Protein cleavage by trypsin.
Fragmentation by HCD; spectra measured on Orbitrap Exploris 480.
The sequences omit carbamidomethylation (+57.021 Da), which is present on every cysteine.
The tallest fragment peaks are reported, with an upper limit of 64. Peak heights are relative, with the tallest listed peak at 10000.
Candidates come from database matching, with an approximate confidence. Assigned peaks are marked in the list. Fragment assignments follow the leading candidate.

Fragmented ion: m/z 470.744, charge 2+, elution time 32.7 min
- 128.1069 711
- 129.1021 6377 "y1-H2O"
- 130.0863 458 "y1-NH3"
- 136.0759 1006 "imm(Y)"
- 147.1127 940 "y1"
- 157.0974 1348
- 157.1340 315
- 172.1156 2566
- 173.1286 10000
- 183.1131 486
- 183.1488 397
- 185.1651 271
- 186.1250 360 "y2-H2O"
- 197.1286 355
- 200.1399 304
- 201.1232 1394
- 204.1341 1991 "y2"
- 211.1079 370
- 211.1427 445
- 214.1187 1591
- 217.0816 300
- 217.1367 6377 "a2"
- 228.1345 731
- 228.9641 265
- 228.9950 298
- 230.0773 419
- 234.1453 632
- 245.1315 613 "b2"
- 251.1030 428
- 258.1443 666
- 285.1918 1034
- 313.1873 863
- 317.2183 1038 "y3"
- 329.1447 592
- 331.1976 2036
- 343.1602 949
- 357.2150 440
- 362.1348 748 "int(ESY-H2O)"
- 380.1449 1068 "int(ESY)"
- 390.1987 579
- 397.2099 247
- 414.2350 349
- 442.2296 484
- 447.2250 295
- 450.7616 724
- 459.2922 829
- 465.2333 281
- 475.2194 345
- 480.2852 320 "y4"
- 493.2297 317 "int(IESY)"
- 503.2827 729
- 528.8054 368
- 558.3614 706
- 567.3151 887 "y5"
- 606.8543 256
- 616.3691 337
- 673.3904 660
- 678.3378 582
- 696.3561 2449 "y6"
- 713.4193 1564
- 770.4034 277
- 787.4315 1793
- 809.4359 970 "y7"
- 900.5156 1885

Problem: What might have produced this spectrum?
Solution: MIESYIGK
Probability: 99%
Likely interfering peptide: TVGVGVINDVKPSK/3 at m/z 471.61, with 201.1232 b2, 234.1453 y2, 258.1443 b3, 331.1976 y3, 357.2150 b4, 414.2350 b5, 459.2922 y4, 558.3614 y5, 673.3904 y6, 787.4315 y7, 900.5156 y8